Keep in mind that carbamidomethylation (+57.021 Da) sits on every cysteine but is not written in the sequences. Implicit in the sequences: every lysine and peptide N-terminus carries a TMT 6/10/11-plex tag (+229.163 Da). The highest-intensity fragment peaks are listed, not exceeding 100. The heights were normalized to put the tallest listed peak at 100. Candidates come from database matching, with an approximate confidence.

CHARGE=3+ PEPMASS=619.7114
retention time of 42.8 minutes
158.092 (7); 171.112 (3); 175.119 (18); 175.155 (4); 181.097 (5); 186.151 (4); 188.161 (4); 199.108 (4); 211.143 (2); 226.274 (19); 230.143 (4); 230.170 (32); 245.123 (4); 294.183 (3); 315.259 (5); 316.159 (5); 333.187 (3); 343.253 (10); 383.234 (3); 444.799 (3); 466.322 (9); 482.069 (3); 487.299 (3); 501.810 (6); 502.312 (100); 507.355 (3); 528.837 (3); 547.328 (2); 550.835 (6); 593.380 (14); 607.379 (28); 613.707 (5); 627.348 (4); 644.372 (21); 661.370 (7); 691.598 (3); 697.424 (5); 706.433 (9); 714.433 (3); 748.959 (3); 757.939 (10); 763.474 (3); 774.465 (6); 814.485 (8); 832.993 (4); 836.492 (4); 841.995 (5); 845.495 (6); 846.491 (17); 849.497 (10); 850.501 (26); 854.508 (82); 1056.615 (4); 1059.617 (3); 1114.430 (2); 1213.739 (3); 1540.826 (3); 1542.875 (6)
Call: LSTKDPLPTIASR [very high]
Theoretical neutral mass: 1856.1137 Da
Error: -0.7 ppm
Share of listed intensity explained: 67%
Bonds covered: 8 of 12
Source protein: Large ribosomal subunit protein mL37 (MRPL37, Q9BZE1)
Position in protein: 230-242
Species: Homo sapiens
Ions assigned: 158.09 y1-NH3, 171.11 internal-PT-CO, 175.12 y1, 181.10 internal-PT-H2O, 199.11 internal-PT, 211.14 internal-PL, 230.17 intact tag, 245.12 y2-NH3, 315.26 a1, 316.16 y3-NH3, 333.19 y3, 343.25 b1, 444.80 b4^2+, 502.31 b5^2+, 550.84 b6^2+, 607.38 b7^2+, 613.71 prec-H2O^3+, 627.35 y6-NH3, 644.37 y6, 661.37 internal-STKD, 697.42 b9-H2O^2+, 706.43 b9^2+, 757.94 y12^2+, 832.99 b12-H2O^2+, 836.49 y8-H2O, 854.51 y8, 1213.74 b7

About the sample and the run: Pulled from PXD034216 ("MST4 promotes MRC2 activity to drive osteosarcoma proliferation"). Taxon: Homo sapiens. Sample conditions: strain: SaOS-2; material: osteosarcoma cells; tmt mix: MST4 overexpression and empty vector control, three replicates each. Cleaved with trypsin. Instrument: Orbitrap Fusion, HCD.